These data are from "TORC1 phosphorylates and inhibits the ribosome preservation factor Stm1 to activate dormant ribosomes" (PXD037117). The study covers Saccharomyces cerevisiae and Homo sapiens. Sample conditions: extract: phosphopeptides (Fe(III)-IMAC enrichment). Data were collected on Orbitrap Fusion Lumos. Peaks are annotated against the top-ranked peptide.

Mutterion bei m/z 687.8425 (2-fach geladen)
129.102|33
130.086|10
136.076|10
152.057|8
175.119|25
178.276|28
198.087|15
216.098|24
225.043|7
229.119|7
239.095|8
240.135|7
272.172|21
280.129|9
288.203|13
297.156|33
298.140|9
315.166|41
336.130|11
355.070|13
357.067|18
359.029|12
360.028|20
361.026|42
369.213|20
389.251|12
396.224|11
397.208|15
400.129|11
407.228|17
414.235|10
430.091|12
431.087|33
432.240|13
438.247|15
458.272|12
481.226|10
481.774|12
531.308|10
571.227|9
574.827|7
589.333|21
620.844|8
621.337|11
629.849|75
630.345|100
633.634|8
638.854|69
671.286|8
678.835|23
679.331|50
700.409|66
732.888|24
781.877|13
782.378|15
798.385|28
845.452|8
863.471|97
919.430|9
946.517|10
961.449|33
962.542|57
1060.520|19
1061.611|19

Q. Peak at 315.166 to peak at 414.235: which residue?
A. Spacing 99.069 -> valine (V), residue mass 99.068.

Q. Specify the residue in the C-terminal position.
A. R, arginine.

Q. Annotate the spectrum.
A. 175.119 [y1], 288.203 [y2], 389.251 [y3], 798.385 [y7], 961.449 [y8], 481.226 [y8^2], 1060.520 [y9], 216.098 [b2], 315.166 [b3], 414.235 [b4], 458.272 [y4-98], 700.409 [y7-98], 863.471 [y8-98], 432.240 [y8-98^2], 962.542 [y9-98], 481.774 [y9-98^2], 1061.611 [y10-98], 531.308 [y10-98^2], 574.827 [y11-98^2], 198.087 [b2-18], 297.156 [b3-18], 298.140 [b3-17], 396.224 [b4-18], 397.208 [b4-17], 638.854 [precursor-98^2], 678.835 [precursor-18^2], 679.331 [precursor-17^2], 136.076 [imm. Y]

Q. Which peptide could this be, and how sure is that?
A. QSVVYGGKS(ph)TIR 0.90 or QSVVYGGKST(ph)IR 0.05
The site of the modification is ambiguous.

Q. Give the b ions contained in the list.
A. b2, b3 and b4.

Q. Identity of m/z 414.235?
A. Peak m/z 414.235 -> b4: the first 4 residues (QSVV), charge 1+.